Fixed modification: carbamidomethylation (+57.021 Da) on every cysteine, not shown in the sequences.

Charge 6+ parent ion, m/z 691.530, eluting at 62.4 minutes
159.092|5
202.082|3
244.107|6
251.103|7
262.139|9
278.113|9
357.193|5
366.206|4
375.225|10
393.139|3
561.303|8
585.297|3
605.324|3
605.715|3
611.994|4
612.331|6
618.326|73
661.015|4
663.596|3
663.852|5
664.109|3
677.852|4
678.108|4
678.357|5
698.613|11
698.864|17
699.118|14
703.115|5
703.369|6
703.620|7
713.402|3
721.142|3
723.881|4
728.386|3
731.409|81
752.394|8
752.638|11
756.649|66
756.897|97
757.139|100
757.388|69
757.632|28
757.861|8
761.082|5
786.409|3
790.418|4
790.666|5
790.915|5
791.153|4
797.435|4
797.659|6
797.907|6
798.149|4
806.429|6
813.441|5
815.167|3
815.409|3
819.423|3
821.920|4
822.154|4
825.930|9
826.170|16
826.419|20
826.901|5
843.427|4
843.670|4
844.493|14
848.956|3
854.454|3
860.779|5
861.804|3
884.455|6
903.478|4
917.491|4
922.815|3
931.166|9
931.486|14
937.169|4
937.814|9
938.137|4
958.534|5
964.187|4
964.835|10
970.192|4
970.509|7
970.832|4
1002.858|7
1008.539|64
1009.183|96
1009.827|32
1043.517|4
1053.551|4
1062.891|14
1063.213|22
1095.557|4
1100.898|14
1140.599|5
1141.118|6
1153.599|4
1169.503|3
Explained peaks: {"262.139": "y2", "375.225": "y3", "561.303": "y4", "618.326": "y5", "731.409": "y6", "366.206": "y6²⁺", "844.493": "y7", "958.534": "y8", "202.082": "b2", "713.402": "b13²⁺", "813.441": "b15²⁺", "848.956": "b16²⁺", "917.491": "b17²⁺", "611.994": "b17³⁺", "661.015": "b18³⁺", "1140.599": "b21²⁺", "806.429": "b22³⁺", "860.779": "b23³⁺", "884.455": "b24³⁺", "903.478": "b25³⁺", "937.169": "b26³⁺", "970.192": "b27³⁺", "1008.539": "b28³⁺", "1062.891": "b29³⁺", "1100.898": "b30³⁺", "1095.557": "b10-NH3", "612.331": "b11-NH3²⁺", "357.193": "internal IGW", "393.139": "internal DYN", "159.092": "imm(W)"}
Possible peptides:
- SNNFQKPKPAKGKAEAHFSLVHYAGTVDYNIIGWLDK, almost certain
Monoisotopic mass: 4143.1330 Da
Share of listed intensity explained: 30%
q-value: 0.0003
Protein's organism: Mus musculus
Observed mass: 4143.136 Da
Order taken from the database: S1-N2, N3-K13, A14-E15, S19-V21, D36-K37

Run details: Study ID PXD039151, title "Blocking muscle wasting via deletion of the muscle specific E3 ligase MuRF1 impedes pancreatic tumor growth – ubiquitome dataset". The sample was prepared from Mus musculus. The study asks whether the muscle-specific E3 ubiquitin ligase MuRF1 is required for muscle wasting caused by pancreatic cancer. Wild-type and MuRF1 knockout mice received orthotopic KPC pancreatic tumor cells or saline (sham), and tibialis anterior muscles were collected over tumor progression. This dataset covers the ubiquitinome, measured on pooled muscle samples per group. Tibialis anterior muscles pooled per group (3-6 mice), proteins extracted and trypsin digested, diGly (K-ε-GG) peptides enriched with the PTMScan Ubiquitin Remnant Motif kit, LC-MS/MS on Orbitrap Fusion Lumos. Digest: trypsin. How were the spectra acquired? On Orbitrap Fusion Lumos, using HCD.